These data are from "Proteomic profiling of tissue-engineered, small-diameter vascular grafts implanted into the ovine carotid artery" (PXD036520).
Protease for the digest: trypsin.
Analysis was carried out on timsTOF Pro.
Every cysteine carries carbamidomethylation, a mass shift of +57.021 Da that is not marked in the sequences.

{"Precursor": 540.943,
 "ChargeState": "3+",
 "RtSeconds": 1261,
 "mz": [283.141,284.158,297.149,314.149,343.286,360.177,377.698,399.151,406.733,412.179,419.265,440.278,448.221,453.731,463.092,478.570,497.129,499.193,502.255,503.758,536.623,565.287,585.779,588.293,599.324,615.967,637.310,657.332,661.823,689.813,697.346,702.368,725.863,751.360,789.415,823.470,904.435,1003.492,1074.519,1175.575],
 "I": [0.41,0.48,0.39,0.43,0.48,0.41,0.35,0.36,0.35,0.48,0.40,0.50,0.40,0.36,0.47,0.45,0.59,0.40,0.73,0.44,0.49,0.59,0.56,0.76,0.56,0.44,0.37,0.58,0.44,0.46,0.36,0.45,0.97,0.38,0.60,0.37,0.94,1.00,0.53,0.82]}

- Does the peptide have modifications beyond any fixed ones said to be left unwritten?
  Modifications to report: none.

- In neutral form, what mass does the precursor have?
  Taking the proton mass 1.00728 off the m/z and then multiplying by 3 gives 1619.807 Da.

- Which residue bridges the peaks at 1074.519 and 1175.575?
  A gap of 101.056 fits threonine (T), residue mass 101.048.

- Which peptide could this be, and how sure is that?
  AVGAFTAVDSFDHKR
ID confidence: almost certain

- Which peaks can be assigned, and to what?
  y3 +HKR (440.278); y5 +FD (702.368); y6 +S (789.415); y7 +D (904.435); y8 +V (1003.492); y8++ (502.255); y9 +A (1074.519); y10 +T (1175.575); y10++ (588.293); y11++ +F (661.823); y12++ +A (697.346); y13++ +G (725.863)

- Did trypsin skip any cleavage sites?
  1 (after K14).

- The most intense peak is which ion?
  The annotation at m/z 1003.492 is y8, which stands for the last 8 residues (VDSFDHKR), charge 1+.

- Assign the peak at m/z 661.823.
  The annotation at m/z 661.823 is y11++, which stands for the last 11 residues (FTAVDSFDHKR), charge 2+.

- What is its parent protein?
  Parvalbumin (JEQ12_014802, A0A6P3E3J6), residues 15 to 29.